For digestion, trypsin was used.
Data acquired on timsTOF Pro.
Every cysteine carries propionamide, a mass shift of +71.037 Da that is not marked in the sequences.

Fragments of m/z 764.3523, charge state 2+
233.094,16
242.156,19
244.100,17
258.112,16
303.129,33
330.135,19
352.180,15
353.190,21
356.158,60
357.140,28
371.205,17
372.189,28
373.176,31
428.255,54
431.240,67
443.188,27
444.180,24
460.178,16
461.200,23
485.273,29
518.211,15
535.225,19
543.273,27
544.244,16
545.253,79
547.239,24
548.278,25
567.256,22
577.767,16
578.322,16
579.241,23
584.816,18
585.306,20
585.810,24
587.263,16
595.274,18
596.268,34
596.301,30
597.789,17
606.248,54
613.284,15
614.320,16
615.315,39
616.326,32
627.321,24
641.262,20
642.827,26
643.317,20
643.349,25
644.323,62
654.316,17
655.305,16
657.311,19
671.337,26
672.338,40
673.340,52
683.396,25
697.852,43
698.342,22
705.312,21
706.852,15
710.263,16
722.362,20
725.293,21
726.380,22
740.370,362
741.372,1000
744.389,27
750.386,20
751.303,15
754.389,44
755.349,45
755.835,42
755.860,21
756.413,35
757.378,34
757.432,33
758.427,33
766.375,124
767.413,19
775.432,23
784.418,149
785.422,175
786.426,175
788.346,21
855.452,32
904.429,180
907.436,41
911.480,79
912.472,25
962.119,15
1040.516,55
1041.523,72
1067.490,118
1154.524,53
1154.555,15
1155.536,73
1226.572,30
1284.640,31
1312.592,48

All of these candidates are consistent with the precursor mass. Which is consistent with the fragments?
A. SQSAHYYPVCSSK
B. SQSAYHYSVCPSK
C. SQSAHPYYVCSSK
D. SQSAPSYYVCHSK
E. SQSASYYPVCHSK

SQSASYYPVCHSK, option E.

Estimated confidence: very high
Matched peaks: 303.13 -> b3 | 353.19 -> y3-H2O | 356.16 -> b4-H2O | 357.14 -> b4-NH3 | 371.21 -> y3 | 443.19 -> b5-H2O | 444.18 -> b5-NH3 | 461.20 -> b5 | 545.25 -> y4 | 577.77 -> y9²⁺ | 606.25 -> b6-H2O | 613.28 -> y10²⁺ | 644.32 -> y5 | 741.37 -> y6 | 755.35 -> prec-H2O²⁺ | 755.84 -> prec-NH3²⁺ | 904.43 -> y7 | 1067.49 -> y8 | 1154.52 -> y9 | 1155.54 -> y9 isotope | 1312.59 -> y11